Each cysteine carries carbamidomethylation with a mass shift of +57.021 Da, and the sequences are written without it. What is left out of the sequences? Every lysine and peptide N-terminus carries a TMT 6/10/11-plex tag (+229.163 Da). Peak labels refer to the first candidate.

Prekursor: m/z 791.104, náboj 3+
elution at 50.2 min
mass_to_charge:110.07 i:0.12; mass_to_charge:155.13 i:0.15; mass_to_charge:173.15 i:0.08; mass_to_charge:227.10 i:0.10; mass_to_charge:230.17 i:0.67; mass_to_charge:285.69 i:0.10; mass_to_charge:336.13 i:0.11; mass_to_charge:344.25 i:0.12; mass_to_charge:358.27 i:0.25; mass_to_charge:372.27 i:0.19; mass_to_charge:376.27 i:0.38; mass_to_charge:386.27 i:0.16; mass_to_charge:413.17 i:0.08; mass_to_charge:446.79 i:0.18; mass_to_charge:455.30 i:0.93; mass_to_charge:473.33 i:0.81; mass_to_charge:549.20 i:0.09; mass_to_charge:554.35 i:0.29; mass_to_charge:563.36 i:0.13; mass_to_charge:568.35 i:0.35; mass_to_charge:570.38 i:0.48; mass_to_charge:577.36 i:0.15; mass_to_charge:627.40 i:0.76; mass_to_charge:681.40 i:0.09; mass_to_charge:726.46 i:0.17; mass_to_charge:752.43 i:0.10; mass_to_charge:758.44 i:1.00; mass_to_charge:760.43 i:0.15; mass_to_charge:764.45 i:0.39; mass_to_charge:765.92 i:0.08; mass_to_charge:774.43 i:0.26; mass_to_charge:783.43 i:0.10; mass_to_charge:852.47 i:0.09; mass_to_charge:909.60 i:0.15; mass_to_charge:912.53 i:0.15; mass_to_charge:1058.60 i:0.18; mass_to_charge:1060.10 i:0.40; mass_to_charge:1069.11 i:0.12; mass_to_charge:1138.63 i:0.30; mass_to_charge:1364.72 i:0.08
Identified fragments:
mz,ion
227.10,int. PE
230.17,cleaved tag
285.69,y3^2
372.27,b2^2
376.27,y1
386.27,b1
413.17,int. EPEG
455.30,b4-H3PO4^2
473.33,y2
568.35,b6-H3PO4^2
570.38,y3
627.40,y4
681.40,b8-H3PO4^2
726.46,y5
758.44,p-H3PO4^3
774.43,b10-H3PO4^2
852.47,b12-H3PO4^2
909.60,b4-H3PO4
912.53,y7
1138.63,y9
1364.72,y11
Candidate peptides:
1. RKPS[Phospho]PEPEGEVGPPK	0.99
PTMs: phosphorylation on S4
Elemental formula: C94[13C]12H175N23[15N]3O32P
Explained intensity: 70%
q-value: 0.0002
Source protein: Interferon regulatory factor 2-binding protein 2 (IRF2BP2, Q7Z5L9)
Species: Homo sapiens

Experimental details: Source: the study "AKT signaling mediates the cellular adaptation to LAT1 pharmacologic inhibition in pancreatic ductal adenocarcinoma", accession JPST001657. The sample is from Homo sapiens. Protease for the digest: trypsin. Recorded on Q Exactive.